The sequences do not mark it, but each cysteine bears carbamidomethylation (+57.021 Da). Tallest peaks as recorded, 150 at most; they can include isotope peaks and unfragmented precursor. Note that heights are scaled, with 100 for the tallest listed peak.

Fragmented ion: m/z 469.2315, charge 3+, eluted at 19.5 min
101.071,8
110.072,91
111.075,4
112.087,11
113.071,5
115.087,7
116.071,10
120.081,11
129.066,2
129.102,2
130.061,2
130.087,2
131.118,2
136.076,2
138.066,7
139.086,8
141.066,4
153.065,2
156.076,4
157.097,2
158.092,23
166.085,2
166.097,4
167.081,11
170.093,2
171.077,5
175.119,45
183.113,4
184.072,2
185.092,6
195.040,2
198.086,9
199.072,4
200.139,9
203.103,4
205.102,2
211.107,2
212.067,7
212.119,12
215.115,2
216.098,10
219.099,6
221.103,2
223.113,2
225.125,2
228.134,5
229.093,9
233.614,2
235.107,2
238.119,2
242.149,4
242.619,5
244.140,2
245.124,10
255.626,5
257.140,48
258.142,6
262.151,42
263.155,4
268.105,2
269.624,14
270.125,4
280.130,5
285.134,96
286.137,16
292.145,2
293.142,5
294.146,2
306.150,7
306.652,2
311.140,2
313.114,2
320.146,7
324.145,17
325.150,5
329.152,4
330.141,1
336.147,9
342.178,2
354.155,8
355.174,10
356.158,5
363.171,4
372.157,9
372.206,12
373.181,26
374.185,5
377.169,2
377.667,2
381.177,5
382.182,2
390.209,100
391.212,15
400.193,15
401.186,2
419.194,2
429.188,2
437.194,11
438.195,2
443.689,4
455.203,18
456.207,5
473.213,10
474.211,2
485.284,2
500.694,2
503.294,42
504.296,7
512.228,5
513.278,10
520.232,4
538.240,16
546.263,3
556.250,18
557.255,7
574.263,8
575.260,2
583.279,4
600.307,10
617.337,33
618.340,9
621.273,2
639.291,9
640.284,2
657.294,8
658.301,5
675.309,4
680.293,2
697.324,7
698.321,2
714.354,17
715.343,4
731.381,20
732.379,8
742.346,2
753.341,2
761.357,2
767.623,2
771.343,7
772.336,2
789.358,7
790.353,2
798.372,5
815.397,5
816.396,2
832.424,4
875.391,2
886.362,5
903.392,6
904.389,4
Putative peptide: HFSTTTNNIQSR
Confidence: 99%
Also possible: none in contention
PTMs: none
Theoretical neutral mass: 1404.6746 Da
Neutral mass: 1404.673 Da
Peak annotations:
175.119 y1
262.151 y2
390.209 y3
503.294 y4
617.337 y5
731.381 y6
832.424 y7
285.134 b2
473.213 b4
574.263 b5
675.309 b6
789.358 b7
903.392 b8
158.092 y1-NH3
244.140 y2-H2O
245.124 y2-NH3
373.181 y3-NH3
485.284 y4-H2O
600.307 y5-NH3
714.354 y6-NH3
815.397 y7-NH3
354.155 b3-H2O
455.203 b4-H2O
556.250 b5-H2O
657.294 b6-H2O
329.152 b6-H2O++
771.343 b7-H2O
886.362 b8-NH3
443.689 b8-NH3++
257.140 a2
546.263 a5
761.357 a7
185.092 int(TT-H2O)
198.086 int(TN-H2O)
200.139 int(NI-CO)
203.103 int(TT)
216.098 int(TN)
228.134 int(NI)
229.093 int(NN)
235.107 int(FS)
242.149 int(IQ)
330.141 int(TNN)
342.178 int(NNI)
101.071 imm. Q
110.072 imm. H
112.087 imm. R-NH3
120.081 imm. F
111.075 imm. H isotope
258.142 a2 isotope
263.155 y2 isotope
286.137 b2 isotope
374.185 y3-NH3 isotope
391.212 y3 isotope
456.207 b4-H2O isotope
504.296 y4 isotope
557.255 b5-H2O isotope
618.340 y5 isotope
658.301 b6-H2O isotope
732.379 y6 isotope
816.396 y7-NH3 isotope
904.389 b8 isotope

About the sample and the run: The sample material stems from Homo sapiens. The sample: strain: Flp-In T-REx HEK293; material: cell lysate; genotype: stable expression of EGFP-CALCOCO1; treatment: bait: EGFP-CALCOCO1; extract: GFP immunoprecipitate. Protease for the digest: trypsin. MS2 spectra: HCD, acquired on Q Exactive.